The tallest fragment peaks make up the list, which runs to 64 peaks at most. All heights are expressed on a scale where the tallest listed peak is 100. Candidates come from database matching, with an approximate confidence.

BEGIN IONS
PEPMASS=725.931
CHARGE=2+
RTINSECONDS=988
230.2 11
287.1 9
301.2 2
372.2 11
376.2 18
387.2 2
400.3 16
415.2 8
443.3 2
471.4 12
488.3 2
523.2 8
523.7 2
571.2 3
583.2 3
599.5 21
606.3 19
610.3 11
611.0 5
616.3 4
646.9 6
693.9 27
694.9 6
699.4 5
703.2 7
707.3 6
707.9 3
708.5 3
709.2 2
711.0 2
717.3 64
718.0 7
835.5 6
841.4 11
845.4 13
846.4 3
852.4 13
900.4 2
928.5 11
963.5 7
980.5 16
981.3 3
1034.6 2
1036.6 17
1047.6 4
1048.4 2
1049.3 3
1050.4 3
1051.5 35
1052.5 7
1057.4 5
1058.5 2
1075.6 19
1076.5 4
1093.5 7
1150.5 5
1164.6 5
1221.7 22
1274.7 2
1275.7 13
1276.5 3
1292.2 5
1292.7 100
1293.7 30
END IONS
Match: (tmt)-GIAQQNSFK(tmt), confident, 99%
Mods: a TMT 6/10/11-plex tag on the N-terminus and a TMT 6/10/11-plex tag on K9 | Formula: C59[13C]8H109N15[15N]2O18 | Bond coverage: 7 of 8 | Measured neutral mass: 1449.847 Da
Fragment annotation: 287.1: b1, 372.2: a2, 376.2: y1, 400.3: b2, 443.3: a3, 471.4: b3, 523.2: y2, 599.5: b4, 610.3: y3, 699.4: a5, 707.3: y4-NH3, 717.3: precursor-H2O++, 835.5: y5-NH3, 841.4: b6, 852.4: y5, 928.5: b7, 963.5: y6-NH3, 980.5: y6, 981.3: y6 M+1, 1034.6: y7-NH3, 1047.6: a8, 1051.5: y7, 1052.5: y7 M+1, 1075.6: b8, 1076.5: b8 M+1, 1164.6: y8

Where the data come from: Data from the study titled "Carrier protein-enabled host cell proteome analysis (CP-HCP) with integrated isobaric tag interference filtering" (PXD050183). The origin of the sample is Escherichia coli. Recorded for this sample: strain: DH5-alpha; material: cell lysate digest; medium: LB broth. Proteins were proteolysed with trypsin. Which instrument and fragmentation? Orbitrap Fusion and CID. Fragment masses are of low resolution, good to about 0.5 m/z.